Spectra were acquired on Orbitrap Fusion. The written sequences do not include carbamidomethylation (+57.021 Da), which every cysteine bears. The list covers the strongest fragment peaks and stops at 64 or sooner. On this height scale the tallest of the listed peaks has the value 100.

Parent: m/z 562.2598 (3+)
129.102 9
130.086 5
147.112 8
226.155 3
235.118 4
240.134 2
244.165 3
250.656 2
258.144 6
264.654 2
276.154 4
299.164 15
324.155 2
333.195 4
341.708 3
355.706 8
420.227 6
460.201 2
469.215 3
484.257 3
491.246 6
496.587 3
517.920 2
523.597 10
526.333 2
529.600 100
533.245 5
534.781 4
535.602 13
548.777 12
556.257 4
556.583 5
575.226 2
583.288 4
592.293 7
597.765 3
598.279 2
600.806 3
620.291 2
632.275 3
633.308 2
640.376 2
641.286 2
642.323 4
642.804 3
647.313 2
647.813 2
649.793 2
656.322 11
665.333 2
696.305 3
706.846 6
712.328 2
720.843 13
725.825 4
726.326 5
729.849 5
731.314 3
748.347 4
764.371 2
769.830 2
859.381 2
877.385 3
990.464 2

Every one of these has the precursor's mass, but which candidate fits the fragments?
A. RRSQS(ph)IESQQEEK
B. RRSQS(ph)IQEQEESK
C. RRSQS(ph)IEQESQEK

Answer: C

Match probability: 85%
Other contenders: RRS(ph)QSIEQESQEK, probability 15%
Peaks accounted for, taking the likeliest candidate: 147.112 y1, 276.154 y2, 491.246 y4, 620.291 y5, 748.347 y6, 877.385 y7, 990.464 y8, 264.654 b4²⁺, 469.215 b7²⁺, 533.245 b8²⁺, 597.765 b9²⁺, 641.286 b10²⁺, 769.830 b12²⁺, 129.102 y1-H2O, 130.086 y1-NH3, 258.144 y2-H2O, 731.314 y6-NH3, 859.381 y7-H2O, 299.164 b5-H3PO4²⁺, 355.706 b6-H3PO4²⁺, 420.227 b7-H3PO4²⁺, 484.257 b8-H3PO4²⁺, 548.777 b9-H3PO4²⁺, 592.293 b10-H3PO4²⁺, 632.275 b10-H2O²⁺, 656.322 b11-H3PO4²⁺, 696.305 b11-H2O²⁺, 720.843 b12-H3PO4²⁺, 529.600 p-H3PO4³⁺, 556.257 p-H2O³⁺, 556.583 p-NH3³⁺